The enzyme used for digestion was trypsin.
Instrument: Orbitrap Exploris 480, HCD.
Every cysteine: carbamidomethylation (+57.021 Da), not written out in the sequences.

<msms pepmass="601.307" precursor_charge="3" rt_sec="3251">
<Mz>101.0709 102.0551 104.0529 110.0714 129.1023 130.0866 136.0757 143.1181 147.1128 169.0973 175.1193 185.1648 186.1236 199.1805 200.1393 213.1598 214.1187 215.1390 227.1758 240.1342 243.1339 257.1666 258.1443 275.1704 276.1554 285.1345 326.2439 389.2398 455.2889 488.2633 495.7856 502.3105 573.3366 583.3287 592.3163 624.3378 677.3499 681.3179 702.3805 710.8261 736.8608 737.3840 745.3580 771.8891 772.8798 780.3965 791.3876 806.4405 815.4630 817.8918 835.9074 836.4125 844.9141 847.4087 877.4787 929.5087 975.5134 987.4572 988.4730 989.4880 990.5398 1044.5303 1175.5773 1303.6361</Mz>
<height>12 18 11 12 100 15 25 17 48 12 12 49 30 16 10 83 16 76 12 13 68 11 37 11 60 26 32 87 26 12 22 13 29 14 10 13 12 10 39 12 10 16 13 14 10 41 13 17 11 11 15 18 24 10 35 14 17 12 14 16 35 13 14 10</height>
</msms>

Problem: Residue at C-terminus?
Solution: K, that is, lysine.

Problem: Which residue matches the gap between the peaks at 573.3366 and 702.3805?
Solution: Taking the difference yields 129.0439, in agreement with glutamate (E), residue mass 129.0426.

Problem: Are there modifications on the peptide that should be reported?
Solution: Nope.

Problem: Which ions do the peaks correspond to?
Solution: [(147.1128, "y1+ +K"), (275.1704, "y2+ +Q"), (573.3366, "y5+ +ANL"), (702.3805, "y6+ +E"), (815.4630, "y7+ +L"), (929.5087, "y8+ +N"), (1044.5303, "y9+ +D"), (1175.5773, "y10+ +M"), (1303.6361, "y11+ +Q"), (780.3965, "y14++ +AGK"), (844.9141, "y15++ +E"), (243.1339, "b2+ +IE"), (987.4572, "b9+"), (129.1023, "y1-H2O+"), (130.0866, "y1-NH3+"), (258.1443, "y2-NH3+"), (771.8891, "y14-NH3++"), (835.9074, "y15-H2O++"), (836.4125, "y15-NH3++"), (215.1390, "a2+"), (101.0709, "immonium Q"), (102.0551, "immonium E"), (104.0529, "immonium M")]

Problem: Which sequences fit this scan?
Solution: IEAGKQMDNLEANLQK
Confidence: 99%